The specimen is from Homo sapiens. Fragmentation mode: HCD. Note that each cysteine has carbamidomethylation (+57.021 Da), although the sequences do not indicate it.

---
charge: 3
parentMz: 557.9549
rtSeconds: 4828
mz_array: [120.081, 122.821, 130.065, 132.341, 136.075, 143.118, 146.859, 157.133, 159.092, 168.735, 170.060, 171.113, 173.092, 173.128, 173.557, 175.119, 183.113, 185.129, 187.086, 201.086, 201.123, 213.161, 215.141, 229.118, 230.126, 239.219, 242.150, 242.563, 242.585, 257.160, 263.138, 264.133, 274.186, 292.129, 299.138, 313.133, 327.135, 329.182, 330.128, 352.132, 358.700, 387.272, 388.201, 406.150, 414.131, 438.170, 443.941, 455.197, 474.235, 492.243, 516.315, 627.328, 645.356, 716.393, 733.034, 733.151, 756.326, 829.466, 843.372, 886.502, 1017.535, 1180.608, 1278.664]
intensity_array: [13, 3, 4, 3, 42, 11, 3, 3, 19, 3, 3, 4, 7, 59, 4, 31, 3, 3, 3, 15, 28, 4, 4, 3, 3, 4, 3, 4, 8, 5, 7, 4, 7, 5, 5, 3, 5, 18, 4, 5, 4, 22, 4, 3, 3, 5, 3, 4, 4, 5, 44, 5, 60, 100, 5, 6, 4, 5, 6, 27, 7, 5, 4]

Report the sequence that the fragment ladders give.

Precursor m/z = 557.9549, charge = 3+, neutral mass = 1670.843 Da.

Series: y; read from: C-terminus; start: water plus a proton (19.018):
y1 175.119: +156.101 = R
y2 274.186: +99.067 = V
y3 387.272: +113.086 = L/I
y4 516.315: +129.043 = E
y5 645.356: +129.041 = E
y6 716.393: +71.037 = A
y8 886.502: +170.109 = maybe A + V, or G + L/I; order not shown
y9 1017.535: +131.033 = M
y10 1180.608: +163.073 = Y
From: last y ion; to: whole peptide (MH+); difference: 491.24 = a gap of unknown composition

b-ion ladder, read starting at the N-terminus, from a single proton (1.007):
b2 201.123: +200.116 = maybe L/I + S, or T + V; order not shown
b3 329.182: +128.059 = Q
b4 492.243: +163.061 = Y
b ion 843.372: +351.129 = a gap of unknown composition

From b 843.372, y 886.502 and the neutral mass: 57.02 = G
From b 843.372, y 716.393 and the neutral mass: 113.09 = L/I

That gives {200.116}QYYMGLAEELVR; these steps do not settle the rest. Each L may be isoleucine.

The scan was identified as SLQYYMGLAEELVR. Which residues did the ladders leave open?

- SL: calculated 200.116, observed 200.116
Whole peptide: calculated 1670.834 Da, measured 1670.843.

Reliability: 99%
Fragment assignments:
- 136.075: immonium Y
- 143.118: internal GL-CO
- 157.133: internal LA-CO
- 171.113: internal GL
- 173.092: internal AE-CO
- 173.128: a2
- 175.119: y1
- 183.113: b2-H2O
- 185.129: internal LA
- 201.086: internal AE
- 201.123: b2
- 213.161: internal LV
- 242.150: internal LQ
- 257.160: y2-NH3
- 264.133: internal QY-CO
- 274.186: y2
- 292.129: internal QY
- 299.138: internal YY-CO
- 327.135: internal YY
- 329.182: b3
- 330.128: internal AEE
- 352.132: internal YMG
- 358.700: y6^2
- 387.272: y3
- 474.235: b4-H2O
- 492.243: b4
- 516.315: y4
- 645.356: y5
- 716.393: y6
- 843.372: b7
- 886.502: y8
- 1017.535: y9
- 1180.608: y10